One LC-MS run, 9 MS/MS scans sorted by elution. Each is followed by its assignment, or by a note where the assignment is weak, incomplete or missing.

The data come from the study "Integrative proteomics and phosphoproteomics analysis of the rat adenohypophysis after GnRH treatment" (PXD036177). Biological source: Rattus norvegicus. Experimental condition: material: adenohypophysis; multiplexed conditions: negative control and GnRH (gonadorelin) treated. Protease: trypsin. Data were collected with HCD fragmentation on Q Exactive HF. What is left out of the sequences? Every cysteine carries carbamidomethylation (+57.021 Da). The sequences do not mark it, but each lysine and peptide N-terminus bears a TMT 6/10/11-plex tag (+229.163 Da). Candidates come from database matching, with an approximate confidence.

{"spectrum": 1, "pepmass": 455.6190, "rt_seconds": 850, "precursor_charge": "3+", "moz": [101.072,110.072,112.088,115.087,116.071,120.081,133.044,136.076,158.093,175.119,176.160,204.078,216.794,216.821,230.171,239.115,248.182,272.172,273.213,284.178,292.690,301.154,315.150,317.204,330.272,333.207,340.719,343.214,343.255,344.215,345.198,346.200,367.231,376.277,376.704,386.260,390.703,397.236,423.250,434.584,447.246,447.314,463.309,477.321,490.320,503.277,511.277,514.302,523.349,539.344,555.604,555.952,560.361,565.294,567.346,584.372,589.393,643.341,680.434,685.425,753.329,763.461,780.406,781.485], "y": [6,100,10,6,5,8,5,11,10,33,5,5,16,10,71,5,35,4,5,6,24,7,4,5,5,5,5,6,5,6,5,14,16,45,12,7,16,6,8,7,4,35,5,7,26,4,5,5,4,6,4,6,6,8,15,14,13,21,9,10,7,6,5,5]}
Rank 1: SHILTHAK (prob. 99%)
Theoretical neutral mass: 1363.8342 Da | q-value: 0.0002
Peak labels:
mz,ion
110.072,imm H
230.171,intact tag
376.277,y1
447.314,y2
292.690,y3++
567.346,b3
584.372,y3
685.425,y4
680.434,b4
539.344,a3
343.214,y4++
763.461,b5-H2O
284.178,b3++
781.485,b5
317.204,b1
340.719,b4++

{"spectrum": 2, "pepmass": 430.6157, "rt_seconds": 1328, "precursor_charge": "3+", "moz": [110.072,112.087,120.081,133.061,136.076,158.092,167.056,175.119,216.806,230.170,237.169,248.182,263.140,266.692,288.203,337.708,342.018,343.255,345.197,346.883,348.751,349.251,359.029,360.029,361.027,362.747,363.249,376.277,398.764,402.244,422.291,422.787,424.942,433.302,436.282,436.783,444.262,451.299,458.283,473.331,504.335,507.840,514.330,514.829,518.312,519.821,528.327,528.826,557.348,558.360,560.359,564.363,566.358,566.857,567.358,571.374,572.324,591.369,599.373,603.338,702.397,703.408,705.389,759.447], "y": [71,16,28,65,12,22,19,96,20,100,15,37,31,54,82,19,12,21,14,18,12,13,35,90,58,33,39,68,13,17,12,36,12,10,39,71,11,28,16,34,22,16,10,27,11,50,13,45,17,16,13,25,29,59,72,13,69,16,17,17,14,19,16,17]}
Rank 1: KNLSLTR (prob. 75%); alternatively other (prob. 25%)
Peak labels:
mz,ion
230.170,intact tag
175.119,y1
451.299,b4++
158.092,y1-NH3
703.408,y6
112.087,imm R-NH3
507.840,b5++
558.360,b6++
424.942,p-NH3+++

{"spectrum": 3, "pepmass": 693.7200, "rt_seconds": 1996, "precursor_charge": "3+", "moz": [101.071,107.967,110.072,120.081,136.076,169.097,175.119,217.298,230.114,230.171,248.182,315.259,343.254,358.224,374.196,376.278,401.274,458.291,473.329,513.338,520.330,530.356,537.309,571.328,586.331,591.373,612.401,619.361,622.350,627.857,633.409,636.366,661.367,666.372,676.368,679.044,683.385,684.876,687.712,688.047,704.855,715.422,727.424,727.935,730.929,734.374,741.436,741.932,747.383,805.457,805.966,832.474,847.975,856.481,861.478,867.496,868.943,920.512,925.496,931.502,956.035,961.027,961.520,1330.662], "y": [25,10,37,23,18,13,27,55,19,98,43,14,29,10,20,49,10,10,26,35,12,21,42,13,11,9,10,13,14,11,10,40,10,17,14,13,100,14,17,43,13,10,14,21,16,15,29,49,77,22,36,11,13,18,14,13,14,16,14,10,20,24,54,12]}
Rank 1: DLPEFGTQGGVHVHK (prob. 90%)
Theoretical neutral mass: 2078.1315 Da | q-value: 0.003
Peak labels:
mz,ion
230.171,intact tag
376.278,y1
688.047,p-NH3+++
537.309,y8-NH3++
110.072,imm H
513.338,y2
101.071,imm Q
120.081,imm F
666.372,b4-H2O
687.712,p-H2O+++
734.374,b12++
1330.662,b11
612.401,y3

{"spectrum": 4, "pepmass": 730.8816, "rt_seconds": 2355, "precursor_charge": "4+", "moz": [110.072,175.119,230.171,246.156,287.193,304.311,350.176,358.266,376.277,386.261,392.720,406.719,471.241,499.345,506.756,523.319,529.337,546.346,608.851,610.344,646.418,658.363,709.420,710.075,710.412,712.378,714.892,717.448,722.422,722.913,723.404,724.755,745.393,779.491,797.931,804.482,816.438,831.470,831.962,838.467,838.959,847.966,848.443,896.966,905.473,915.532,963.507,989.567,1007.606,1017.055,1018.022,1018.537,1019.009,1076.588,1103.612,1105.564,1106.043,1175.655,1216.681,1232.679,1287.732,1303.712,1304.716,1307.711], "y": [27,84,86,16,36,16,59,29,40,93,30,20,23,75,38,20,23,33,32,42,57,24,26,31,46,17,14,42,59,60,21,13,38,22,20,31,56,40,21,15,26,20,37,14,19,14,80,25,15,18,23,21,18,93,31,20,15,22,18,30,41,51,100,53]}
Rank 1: HAM[+15.9949]NLEAVNTYEGTHDIHALILGR (prob. 90%)
Theoretical neutral mass: 2919.4864 Da | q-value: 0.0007
Peak labels:
mz,ion
230.171,intact tag
175.119,y1
350.176,b4++
506.756,b7++
848.443,y15++
110.072,imm H
471.241,b6++
779.491,y7
406.719,b5++
797.931,y14++
905.473,y16++
1007.606,y9
896.966,y16-NH3++
Probable second peptide in the scan: GVLFASGQNLAR, 2+, precursor 731.42. Ions: y2 246.156, b2 386.261, b3 499.345, b4 646.418, y6 658.363, b5 717.448, y7 745.393, b6 804.482, y8 816.438, y9 963.507, b8 989.567, y10 1076.588, b9 1103.612, y11 1175.655, b11 1287.732

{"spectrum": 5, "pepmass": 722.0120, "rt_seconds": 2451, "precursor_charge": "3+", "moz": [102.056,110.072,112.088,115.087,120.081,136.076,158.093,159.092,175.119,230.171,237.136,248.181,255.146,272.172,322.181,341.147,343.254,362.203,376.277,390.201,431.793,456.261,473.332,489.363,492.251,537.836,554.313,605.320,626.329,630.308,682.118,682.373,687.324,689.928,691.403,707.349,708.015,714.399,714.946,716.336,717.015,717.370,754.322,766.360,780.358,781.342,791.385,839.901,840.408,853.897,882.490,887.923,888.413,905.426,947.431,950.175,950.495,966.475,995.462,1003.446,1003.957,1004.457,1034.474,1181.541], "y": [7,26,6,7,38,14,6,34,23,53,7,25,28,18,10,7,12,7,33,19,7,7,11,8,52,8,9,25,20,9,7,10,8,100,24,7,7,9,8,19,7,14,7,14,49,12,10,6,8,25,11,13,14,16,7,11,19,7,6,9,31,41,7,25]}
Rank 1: CPRPQDFENGEFWPR (prob. 99%)
Theoretical neutral mass: 2163.0159 Da | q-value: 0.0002
Peak labels:
mz,ion
230.171,intact tag
492.251,b6++
780.358,b11++
120.081,imm F
159.092,imm W
255.146,y2-NH3
1181.541,y9
853.897,b12++
605.320,y4
175.119,y1
626.329,b3-NH3
390.201,b1
716.336,p-NH3+++
272.172,y2
905.426,y7
887.923,y14++
791.385,y6
322.181,b3++
630.308,b8++
687.324,b9++
341.147,int PQD
1034.474,y8
966.475,b6-NH3
102.056,imm E
362.203,a1
112.088,imm R-NH3
158.093,y1-NH3
995.462,b14++

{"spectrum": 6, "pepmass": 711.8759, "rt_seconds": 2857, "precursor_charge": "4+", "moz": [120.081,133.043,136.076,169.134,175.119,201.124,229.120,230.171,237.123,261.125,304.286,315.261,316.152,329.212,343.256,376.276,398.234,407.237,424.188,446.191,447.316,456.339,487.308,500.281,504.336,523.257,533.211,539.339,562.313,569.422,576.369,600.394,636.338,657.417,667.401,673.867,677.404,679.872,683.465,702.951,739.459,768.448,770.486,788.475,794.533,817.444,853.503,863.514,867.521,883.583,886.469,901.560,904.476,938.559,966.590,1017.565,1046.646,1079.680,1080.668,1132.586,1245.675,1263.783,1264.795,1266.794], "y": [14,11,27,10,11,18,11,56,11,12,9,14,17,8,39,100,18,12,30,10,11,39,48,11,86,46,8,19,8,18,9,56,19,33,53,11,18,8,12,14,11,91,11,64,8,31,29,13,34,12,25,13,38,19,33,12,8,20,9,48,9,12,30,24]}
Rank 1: GSLLGCSIDITSAADSEAVTYQK (prob. 99%)
Theoretical neutral mass: 2843.4628 Da | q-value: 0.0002
Peak labels:
mz,ion
376.276,y1
768.448,y4
504.336,y2
230.171,intact tag
600.394,b4
667.401,y3
1132.586,b9
487.308,b3
904.476,b7
867.521,y5
657.417,b5
817.444,b6
136.076,imm Y
886.469,b7-H2O
938.559,y6
201.124,int SL
316.152,int SID
1017.565,b8
133.043,imm C(cam)
229.120,int ID
1245.675,b10
Probable second peptide in the scan: LIINSLYK, 2+, precursor 711.46. Ions: b2 456.339, y2 539.339, b3 569.422, b4 683.465, y4 739.459, y5 853.503, b6 883.583, y6 966.590, b7 1046.646

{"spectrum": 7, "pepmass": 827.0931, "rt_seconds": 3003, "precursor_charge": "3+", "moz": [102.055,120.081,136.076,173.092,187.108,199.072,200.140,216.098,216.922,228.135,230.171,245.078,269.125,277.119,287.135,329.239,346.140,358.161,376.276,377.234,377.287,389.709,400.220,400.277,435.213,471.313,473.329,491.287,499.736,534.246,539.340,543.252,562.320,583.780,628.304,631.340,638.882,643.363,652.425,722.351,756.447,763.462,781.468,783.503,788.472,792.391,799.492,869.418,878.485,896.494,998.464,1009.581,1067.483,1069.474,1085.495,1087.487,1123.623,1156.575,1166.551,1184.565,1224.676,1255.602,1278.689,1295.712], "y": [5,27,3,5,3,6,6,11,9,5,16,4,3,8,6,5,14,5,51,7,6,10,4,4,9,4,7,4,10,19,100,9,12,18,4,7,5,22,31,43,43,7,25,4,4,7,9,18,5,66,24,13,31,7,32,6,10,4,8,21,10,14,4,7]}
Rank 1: FNACFESVATNIDEIYK (prob. 99%)
Theoretical neutral mass: 2478.2507 Da | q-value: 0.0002
Peak labels:
mz,ion
539.340,y2
896.494,y5
376.276,y1
722.351,b4
1085.495,b7
652.425,y3
1067.483,b7-H2O
120.081,imm F
781.468,y4
998.464,b6
1184.565,b8
869.418,b5
230.171,intact tag
1255.602,b9
1009.581,y6
562.320,b3
216.098,int TN
1123.623,y7
1224.676,y8
1166.551,b8-H2O
277.119,int FE
763.462,y4-H2O
1295.712,y9
287.135,int ATN
200.140,int NI-CO
102.055,imm E
358.161,int IDE
228.135,int NI
173.092,int AT
878.485,y5-H2O
245.078,int DE
491.287,b2
400.220,int ATNI
1278.689,y9-NH3
1156.575,a8
269.125,int ATN-H2O
187.108,int SV
136.076,imm Y

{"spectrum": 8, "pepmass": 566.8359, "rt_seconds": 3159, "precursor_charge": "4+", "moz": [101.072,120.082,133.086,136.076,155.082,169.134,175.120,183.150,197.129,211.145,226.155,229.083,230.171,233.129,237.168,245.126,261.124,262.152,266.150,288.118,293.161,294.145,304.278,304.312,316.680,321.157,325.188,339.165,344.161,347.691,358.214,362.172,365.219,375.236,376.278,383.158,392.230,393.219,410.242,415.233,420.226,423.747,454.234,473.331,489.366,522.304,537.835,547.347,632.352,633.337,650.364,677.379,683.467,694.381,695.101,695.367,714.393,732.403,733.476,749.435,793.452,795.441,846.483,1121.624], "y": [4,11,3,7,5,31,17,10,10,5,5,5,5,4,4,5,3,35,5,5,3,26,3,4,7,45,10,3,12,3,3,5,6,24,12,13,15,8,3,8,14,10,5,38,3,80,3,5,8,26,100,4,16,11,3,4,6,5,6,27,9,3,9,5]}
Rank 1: LFGM[+15.9949]VLGSAPYTVPLPK (prob. 90%)
Theoretical neutral mass: 2263.3056 Da | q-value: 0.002
Peak labels:
mz,ion
473.331,y2
683.467,y4
376.278,y1
120.082,imm F
694.381,b4
793.452,b5
136.076,imm Y
547.347,b3
230.171,intact tag
1121.624,b9
237.168,y2++

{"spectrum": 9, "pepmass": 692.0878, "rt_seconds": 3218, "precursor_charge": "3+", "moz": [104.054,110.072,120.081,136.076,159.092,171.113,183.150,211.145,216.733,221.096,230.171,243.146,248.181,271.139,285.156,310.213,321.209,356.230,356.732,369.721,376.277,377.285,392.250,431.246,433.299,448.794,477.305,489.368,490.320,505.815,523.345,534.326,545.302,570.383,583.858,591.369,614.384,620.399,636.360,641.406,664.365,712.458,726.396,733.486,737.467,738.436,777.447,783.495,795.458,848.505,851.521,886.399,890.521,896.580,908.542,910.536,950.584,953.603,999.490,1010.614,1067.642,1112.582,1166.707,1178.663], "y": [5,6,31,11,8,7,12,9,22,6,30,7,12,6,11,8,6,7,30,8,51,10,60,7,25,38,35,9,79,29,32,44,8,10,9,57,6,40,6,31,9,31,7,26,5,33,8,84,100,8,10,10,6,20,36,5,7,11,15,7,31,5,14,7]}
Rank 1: VAGIAAALGGGVLGFTGGK (prob. 99%)
Theoretical neutral mass: 2073.2352 Da | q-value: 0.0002
Peak labels:
mz,ion
795.458,y6
783.495,b7
490.320,y3
591.369,y4
376.277,y1
908.542,y7
738.436,y5
712.458,b6
1067.642,b11
120.081,imm F
230.171,intact tag
433.299,y2
896.580,b8
1166.707,b12
285.156,int LGGG
953.603,b9
570.383,b4
777.447,y6-H2O
369.721,y5++
171.113,int GI
1010.614,b10
271.139,int GGGV